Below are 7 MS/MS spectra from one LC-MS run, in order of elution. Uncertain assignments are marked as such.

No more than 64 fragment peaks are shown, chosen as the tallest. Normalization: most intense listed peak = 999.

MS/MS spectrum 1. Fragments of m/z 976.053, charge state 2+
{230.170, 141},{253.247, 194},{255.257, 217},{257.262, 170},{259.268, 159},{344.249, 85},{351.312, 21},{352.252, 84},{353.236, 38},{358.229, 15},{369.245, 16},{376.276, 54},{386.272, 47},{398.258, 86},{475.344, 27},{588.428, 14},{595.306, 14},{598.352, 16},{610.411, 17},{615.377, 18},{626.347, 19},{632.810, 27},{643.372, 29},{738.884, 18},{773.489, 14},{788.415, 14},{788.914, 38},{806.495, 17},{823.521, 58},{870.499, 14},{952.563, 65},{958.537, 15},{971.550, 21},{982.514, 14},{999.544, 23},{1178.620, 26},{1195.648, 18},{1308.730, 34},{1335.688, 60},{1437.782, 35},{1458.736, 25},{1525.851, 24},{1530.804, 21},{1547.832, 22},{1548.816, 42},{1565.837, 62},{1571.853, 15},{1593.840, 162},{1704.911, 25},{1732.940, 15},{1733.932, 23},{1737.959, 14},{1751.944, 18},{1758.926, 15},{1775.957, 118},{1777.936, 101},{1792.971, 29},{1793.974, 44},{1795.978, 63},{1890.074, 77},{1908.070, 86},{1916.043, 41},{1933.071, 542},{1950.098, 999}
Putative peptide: (tmt)-RQEINEENVIVK(tmt) with a sodium ion in place of a proton (+21.982 Da); the site is not settled, probability 40%
Marked peaks: 230.170 (whole tag), 376.276 (y1), 386.272 (b1), 475.344 (y2), 588.428 (y3), 615.377 (a3), 626.347 (b3-NH3), 632.810 (b8^2), 643.372 (b3), 738.884 (b10^2), 788.415 (b11^2), 870.499 (b5), 952.563 (y6), 971.550 (a6), 982.514 (b6-NH3), 999.544 (b6), 1178.620 (y8-NH3), 1195.648 (y8), 1308.730 (y9), 1437.782 (y10), 1547.832 (y11-H2O), 1548.816 (y11-NH3), 1565.837 (y11)

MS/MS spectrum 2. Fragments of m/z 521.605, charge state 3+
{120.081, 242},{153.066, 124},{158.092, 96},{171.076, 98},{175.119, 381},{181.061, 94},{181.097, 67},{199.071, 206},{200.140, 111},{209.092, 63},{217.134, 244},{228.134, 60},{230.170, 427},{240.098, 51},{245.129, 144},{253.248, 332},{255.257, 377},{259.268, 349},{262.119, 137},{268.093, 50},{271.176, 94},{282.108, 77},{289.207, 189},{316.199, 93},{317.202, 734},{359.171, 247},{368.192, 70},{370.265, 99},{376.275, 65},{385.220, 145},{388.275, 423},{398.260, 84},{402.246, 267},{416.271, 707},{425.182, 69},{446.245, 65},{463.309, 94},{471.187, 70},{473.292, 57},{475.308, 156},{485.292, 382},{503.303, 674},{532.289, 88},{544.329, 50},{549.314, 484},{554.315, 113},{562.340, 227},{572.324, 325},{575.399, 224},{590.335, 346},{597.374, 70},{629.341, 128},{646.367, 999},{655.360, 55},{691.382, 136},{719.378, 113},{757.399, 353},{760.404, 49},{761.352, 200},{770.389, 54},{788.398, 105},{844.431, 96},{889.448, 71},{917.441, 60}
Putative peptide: (tmt)-SVSSES(-h2o)EPFNLR, probability 80%; (tmt)-SVSSESE(-h2o)PFNLR, probability 10%
Marked peaks (first sequence): 120.081 (imm(F)), 158.092 (y1-NH3), 171.076 (ES(-h2o)-CO internal), 175.119 (y1), 181.061 (ES(-h2o)-H2O internal), 199.071 (ES(-h2o) internal), 200.140 (NL-CO internal), 217.134 (PF-CO internal), 228.134 (NL internal), 230.170 (whole tag), 245.129 (PF internal), 262.119 (FN internal), 271.176 (y2-NH3), 289.207 (a1), 317.202 (b1), 359.171 (PFN internal), 385.220 (y3-NH3), 388.275 (a2), 398.260 (b2-H2O), 402.246 (y3), 416.271 (b2), 475.308 (a3), 485.292 (b3-H2O), 503.303 (b3), 532.289 (y4-NH3), 549.314 (y4), 562.340 (a4), 572.324 (b4-H2O), 590.335 (b4), 629.341 (y5-NH3), 646.367 (y5), 691.382 (a5), 719.378 (b5), 757.399 (y6-H2O), 760.404 (a6), 770.389 (b6-H2O), 788.398 (b6), 844.431 (y7), 889.448 (a7), 917.441 (b7)

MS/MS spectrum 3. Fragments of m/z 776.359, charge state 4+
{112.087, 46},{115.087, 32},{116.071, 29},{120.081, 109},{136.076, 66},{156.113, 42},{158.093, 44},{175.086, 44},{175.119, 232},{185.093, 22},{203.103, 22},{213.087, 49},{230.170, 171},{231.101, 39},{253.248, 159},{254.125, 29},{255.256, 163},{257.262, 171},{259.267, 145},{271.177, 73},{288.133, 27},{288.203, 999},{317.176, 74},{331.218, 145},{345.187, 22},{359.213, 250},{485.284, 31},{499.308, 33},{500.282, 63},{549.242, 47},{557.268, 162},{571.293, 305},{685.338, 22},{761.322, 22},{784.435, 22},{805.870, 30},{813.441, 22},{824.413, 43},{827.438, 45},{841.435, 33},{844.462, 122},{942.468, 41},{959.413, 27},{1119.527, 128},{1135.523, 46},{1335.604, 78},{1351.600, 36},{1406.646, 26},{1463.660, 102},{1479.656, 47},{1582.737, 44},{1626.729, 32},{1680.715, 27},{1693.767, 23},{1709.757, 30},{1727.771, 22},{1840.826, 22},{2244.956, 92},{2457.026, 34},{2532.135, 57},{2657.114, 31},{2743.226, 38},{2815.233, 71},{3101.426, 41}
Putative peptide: (tmt)-EPDNRYDSEAGFTETW(ox)DSTRPDLR, probability 65%
Marked peaks: 112.087 (imm(R-NH3)), 120.081 (imm(F)), 136.076 (imm(Y)), 158.093 (y1-NH3), 175.119 (y1), 185.093 (PD-CO internal), 213.087 (PD internal), 230.170 (whole tag), 271.177 (y2-NH3), 288.203 (y2), 331.218 (a1), 345.187 (STR internal), 359.213 (b1), 500.282 (y4), 549.242 (DNRY internal), 571.293 (b3), 685.338 (b4), 761.322 (PDNRYD internal), 805.870 (b12^2), 813.441 (a5), 824.413 (b5-NH3), 827.438 (y7-NH3), 841.435 (b5), 844.462 (y7), 942.468 (y8-NH3), 1119.527 (b7), 1335.604 (b9), 1406.646 (b10), 1463.660 (b11), 1693.767 (b13-H2O), 1840.826 (b14), 2244.956 (y19-NH3), 2532.135 (y21), 2815.233 (b22)

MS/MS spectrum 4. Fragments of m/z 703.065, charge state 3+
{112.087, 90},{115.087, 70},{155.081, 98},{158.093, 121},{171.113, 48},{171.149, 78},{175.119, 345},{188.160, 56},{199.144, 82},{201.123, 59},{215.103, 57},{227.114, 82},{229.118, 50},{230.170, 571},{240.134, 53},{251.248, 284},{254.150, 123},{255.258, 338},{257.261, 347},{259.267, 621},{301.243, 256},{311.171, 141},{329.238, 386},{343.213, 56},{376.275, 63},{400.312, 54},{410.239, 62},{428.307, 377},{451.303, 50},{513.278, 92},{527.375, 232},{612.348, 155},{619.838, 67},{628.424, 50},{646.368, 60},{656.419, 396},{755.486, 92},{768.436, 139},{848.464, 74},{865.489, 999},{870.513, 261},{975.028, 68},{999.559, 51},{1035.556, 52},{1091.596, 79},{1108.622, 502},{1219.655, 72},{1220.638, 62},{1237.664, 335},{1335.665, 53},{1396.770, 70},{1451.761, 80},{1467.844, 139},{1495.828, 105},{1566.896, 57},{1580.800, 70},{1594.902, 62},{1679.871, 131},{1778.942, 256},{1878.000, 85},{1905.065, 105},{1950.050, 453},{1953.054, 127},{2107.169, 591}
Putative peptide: (tmt)-VVVEVDESRPGVVAD(-h2o)GLR, probability 85%
Modifications: a TMT 6/10/11-plex tag on the N-terminus and dehydration on D15
Matched intensity: 71%
Source protein: Late embryogenesis abundant protein ECP63-like domain-containing protein (KIW84_031478, A0A9D4XRX4)
Residues: 374-391
Marked peaks: 112.087 (imm(R-NH3)), 155.081 (PG internal), 158.093 (y1-NH3), 171.113 (VA internal), 171.149 (VV-CO internal), 175.119 (y1), 199.144 (VV internal), 201.123 (VE-CO internal), 215.103 (VD internal), 229.118 (VE internal), 230.170 (whole tag), 254.150 (PGV internal), 301.243 (a1), 329.238 (b1), 400.312 (a2), 428.307 (b2), 513.278 (y5), 527.375 (b3), 612.348 (y6), 628.424 (a4), 656.419 (b4), 755.486 (b5), 768.436 (y8), 848.464 (y9-NH3), 865.489 (y9), 870.513 (b6), 999.559 (b7), 1091.596 (y11-NH3), 1108.622 (y11), 1219.655 (y12-H2O), 1220.638 (y12-NH3), 1237.664 (y12), 1335.665 (y13-NH3), 1396.770 (b11), 1451.761 (y14), 1467.844 (a12), 1495.828 (b12), 1566.896 (a13), 1580.800 (y15), 1594.902 (b13), 1679.871 (y16), 1778.942 (y17), 2107.169 (precursor)

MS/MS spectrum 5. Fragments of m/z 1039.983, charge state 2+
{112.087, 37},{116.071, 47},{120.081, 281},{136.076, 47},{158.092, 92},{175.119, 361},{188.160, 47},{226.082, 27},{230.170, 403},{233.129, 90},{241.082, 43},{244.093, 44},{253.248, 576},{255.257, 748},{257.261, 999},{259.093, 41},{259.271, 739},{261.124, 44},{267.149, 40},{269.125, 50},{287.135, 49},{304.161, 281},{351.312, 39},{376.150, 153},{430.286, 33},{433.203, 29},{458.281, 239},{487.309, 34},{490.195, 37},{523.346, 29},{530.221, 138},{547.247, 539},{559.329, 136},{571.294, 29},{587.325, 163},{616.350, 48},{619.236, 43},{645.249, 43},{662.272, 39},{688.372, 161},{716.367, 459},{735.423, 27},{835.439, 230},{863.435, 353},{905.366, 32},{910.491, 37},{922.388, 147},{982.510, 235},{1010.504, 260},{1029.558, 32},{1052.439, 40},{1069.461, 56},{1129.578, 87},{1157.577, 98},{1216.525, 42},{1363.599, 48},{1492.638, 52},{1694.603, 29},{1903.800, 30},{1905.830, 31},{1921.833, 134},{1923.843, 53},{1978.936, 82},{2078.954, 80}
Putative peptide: (tmt)-K(succ)EEFFFPYDNEER, probability 90%
Modifications: a TMT 6/10/11-plex tag on the N-terminus and succinylation on K1
Matched intensity: 60%
Source protein: p54 protein (p54, O49927)
Residues: 462-474
Marked peaks: 112.087 (imm(R-NH3)), 120.081 (imm(F)), 136.076 (imm(Y)), 158.092 (y1-NH3), 175.119 (y1), 226.082 (NE-H2O internal), 230.170 (whole tag), 233.129 (PY-CO internal), 241.082 (EE-H2O internal), 244.093 (NE internal), 259.093 (EE internal), 261.124 (PY internal), 287.135 (y2-NH3), 304.161 (y2), 376.150 (PYD internal), 430.286 (a1), 433.203 (y3), 458.281 (b1), 490.195 (PYDN internal), 530.221 (y4-NH3), 547.247 (y4), 559.329 (a2), 587.325 (b2), 619.236 (PYDNE internal), 645.249 (y5-NH3), 662.272 (y5), 688.372 (a3), 716.367 (b3), 835.439 (a4), 863.435 (b4), 905.366 (y7-NH3), 922.388 (y7), 982.510 (a5), 1010.504 (b5), 1052.439 (y8-NH3), 1069.461 (y8), 1129.578 (a6), 1157.577 (b6), 1216.525 (y9), 1363.599 (y10), 1492.638 (y11), 2078.954 (precursor)

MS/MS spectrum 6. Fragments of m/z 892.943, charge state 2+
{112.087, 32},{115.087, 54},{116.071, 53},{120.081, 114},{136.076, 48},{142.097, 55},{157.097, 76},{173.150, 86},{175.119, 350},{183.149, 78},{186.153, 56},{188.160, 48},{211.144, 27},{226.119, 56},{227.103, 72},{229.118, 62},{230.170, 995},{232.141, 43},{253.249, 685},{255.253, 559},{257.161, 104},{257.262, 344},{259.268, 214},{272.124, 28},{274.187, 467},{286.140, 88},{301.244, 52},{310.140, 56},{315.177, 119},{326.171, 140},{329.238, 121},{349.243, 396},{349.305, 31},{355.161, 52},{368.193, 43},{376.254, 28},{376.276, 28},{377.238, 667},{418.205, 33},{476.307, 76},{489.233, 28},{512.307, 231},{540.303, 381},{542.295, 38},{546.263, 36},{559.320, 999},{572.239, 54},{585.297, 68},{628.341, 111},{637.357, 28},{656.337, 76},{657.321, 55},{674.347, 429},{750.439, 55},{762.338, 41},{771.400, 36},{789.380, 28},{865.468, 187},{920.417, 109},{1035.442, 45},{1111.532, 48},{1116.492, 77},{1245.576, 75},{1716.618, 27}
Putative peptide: (tmt)-FYPIDMDN(deam)GVEVR, probability 99%
Modifications: a TMT 6/10/11-plex tag on the N-terminus and deamidation on N8
Matched intensity: 66%
Source protein: Poly [ADP-ribose] polymerase (KIW84_074439, A0A9D4VTX5)
Residues: 423-435
Marked peaks: 112.087 (imm(R-NH3)), 120.081 (imm(F)), 136.076 (imm(Y)), 157.097 (GV internal), 175.119 (y1), 183.149 (PI-CO internal), 211.144 (PI internal), 229.118 (ID internal), 230.170 (whole tag), 257.161 (y2-NH3), 272.124 (N(deam)GV internal), 274.187 (y2), 286.140 (GVE internal), 326.171 (PID internal), 349.243 (a1), 377.238 (b1), 489.233 (YPID internal), 512.307 (a2), 540.303 (b2), 542.295 (y5-NH3), 559.320 (y5), 572.239 (PIDMD internal), 637.357 (b3), 656.337 (y6-H2O), 657.321 (y6-NH3), 674.347 (y6), 750.439 (b4), 789.380 (y7), 865.468 (b5), 920.417 (y8), 1035.442 (y9), 1111.532 (b7), 1245.576 (y11)

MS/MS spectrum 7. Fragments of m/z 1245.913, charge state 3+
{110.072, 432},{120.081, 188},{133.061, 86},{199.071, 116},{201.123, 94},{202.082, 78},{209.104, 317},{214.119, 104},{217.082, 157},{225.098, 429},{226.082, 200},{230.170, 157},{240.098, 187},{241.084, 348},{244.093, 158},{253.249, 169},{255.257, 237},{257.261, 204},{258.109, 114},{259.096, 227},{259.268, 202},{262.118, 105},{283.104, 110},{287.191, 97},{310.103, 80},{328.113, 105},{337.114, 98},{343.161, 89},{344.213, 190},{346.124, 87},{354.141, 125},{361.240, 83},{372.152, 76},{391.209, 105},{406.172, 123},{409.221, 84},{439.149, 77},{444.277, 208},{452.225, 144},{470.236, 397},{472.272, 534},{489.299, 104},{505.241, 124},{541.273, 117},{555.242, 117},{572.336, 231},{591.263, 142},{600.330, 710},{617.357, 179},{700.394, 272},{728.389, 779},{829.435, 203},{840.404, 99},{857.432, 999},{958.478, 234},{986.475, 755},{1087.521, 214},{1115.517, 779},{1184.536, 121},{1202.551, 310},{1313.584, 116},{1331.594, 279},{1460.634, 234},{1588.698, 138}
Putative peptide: (tmt)-GGQQQEEESEEQNEGNSVLSGFNVEFLAHSLN, probability 90%
Modifications: a TMT 6/10/11-plex tag on the N-terminus
Matched intensity: 82%
Marked peaks: 110.072 (imm(H)), 120.081 (imm(F)), 133.061 (y1), 199.071 (ES-H2O internal), 201.123 (LS internal), 202.082 (NS internal), 209.104 (AH internal), 214.119 (NV internal), 217.082 (ES internal), 225.098 (HS internal), 226.082 (NE-H2O internal), 230.170 (whole tag), 240.098 (QE-H2O internal), 244.093 (NE internal), 258.109 (QE internal), 262.118 (FN internal), 287.191 (b1), 328.113 (EES-H2O internal), 343.161 (NVE internal), 344.213 (b2), 346.124 (EES internal), 354.141 (EQN-H2O internal), 372.152 (EQN internal), 406.172 (SGFN internal), 409.221 (LAHS internal), 444.277 (a3), 452.225 (y4-H2O), 470.236 (y4), 472.272 (b3), 541.273 (y5), 572.336 (a4), 600.330 (b4), 700.394 (a5), 728.389 (b5), 829.435 (a6), 840.404 (b6-NH3), 857.432 (b6), 958.478 (a7), 986.475 (b7), 1087.521 (a8), 1115.517 (b8), 1184.536 (b9-H2O), 1202.551 (b9), 1313.584 (b10-H2O), 1331.594 (b10), 1460.634 (b11), 1588.698 (b12)

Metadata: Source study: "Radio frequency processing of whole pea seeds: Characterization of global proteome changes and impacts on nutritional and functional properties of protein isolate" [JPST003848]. The specimen is from Lathyrus oleraceus subsp. oleraceus. The sample: material: seed protein isolate. The digestion used trypsin. MS/MS acquired on Q Exactive.